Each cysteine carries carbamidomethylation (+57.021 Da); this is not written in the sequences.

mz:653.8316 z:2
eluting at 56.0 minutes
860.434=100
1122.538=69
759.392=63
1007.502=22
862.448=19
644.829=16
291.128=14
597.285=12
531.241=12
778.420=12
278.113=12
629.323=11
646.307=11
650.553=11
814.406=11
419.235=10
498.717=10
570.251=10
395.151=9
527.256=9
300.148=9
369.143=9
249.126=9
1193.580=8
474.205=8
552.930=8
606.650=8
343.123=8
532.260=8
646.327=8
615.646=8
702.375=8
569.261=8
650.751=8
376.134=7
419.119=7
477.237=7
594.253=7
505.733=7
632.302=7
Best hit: LADFTGPLTEDK 99%
Chemical formula: C58H91N13O21
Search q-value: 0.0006
Fragment matches: [(702.375, "y6"), (759.392, "y7"), (860.434, "y8"), (1007.502, "y9"), (1122.538, "y10"), (1193.580, "y11"), (597.285, "y11++"), (644.829, "prec-H2O++"), (249.126, "internal-FT")]

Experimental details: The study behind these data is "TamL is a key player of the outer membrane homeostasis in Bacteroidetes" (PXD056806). Source species: Flavobacterium johnsoniae. Conditions of this sample: medium: CYE medium. The sample was digested using trypsin. Spectrometer: timsTOF Pro.